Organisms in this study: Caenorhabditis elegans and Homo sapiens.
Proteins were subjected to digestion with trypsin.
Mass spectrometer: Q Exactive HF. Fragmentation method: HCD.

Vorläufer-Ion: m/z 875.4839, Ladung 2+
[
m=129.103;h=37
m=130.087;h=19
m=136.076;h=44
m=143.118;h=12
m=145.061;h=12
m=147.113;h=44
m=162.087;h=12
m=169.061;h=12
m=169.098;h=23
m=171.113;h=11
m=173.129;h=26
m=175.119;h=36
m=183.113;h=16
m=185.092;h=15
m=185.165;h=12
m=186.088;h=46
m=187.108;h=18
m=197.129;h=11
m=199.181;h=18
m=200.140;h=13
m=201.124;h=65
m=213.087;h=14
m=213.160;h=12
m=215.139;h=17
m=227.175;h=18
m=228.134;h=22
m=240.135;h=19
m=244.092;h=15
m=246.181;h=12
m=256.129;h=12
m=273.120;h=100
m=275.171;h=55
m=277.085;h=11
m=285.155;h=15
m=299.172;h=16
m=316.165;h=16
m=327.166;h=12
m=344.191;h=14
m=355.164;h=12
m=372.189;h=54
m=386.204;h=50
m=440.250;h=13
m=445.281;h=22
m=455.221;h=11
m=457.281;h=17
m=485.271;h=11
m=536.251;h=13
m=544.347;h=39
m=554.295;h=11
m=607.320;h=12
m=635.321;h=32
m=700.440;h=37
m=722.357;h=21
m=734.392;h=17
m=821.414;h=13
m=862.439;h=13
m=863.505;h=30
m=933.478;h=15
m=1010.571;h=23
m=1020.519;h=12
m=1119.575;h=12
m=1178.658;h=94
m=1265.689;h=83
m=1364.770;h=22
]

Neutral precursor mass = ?
From (m/z − 1.00728) × 2 we get 1748.953 Da.

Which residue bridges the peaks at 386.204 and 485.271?
The distance between the peaks is 99.067, which fits the residue mass of valine (V), 99.068.

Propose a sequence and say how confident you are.
ISGQVSPAFYGVVQAVK
Certainty: high, 99%
Other contenders: none

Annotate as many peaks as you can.
y1 at 147.113; y2 at 246.181; y4 at 445.281; y5 at 544.347; y7 at 700.440; y8 at 863.505; y9 at 1010.571; y11 at 1178.658; y12 at 1265.689; y13 at 1364.770; b2 at 201.124; b4 at 386.204; b5 at 485.271; y1-18 at 129.103; y1-17 at 130.087; b2-18 at 183.113; b3-18 at 240.135; b6-18 at 554.295; a2 at 173.129; a5 at 457.281; AV-28 internal at 143.118; SG internal at 145.061; PA internal at 169.098; AV internal at 171.113; SP internal at 185.092; GQ internal at 186.088; VS internal at 187.108; QV-28 internal at 200.140; QV internal at 228.134; SPA internal at 256.129; SGQ internal at 273.120; GQV internal at 285.155; VQA internal at 299.172; PAF internal at 316.165; SGQV internal at 372.189; PAFYG internal at 536.251; PAFYGV internal at 635.321; immonium Y at 136.076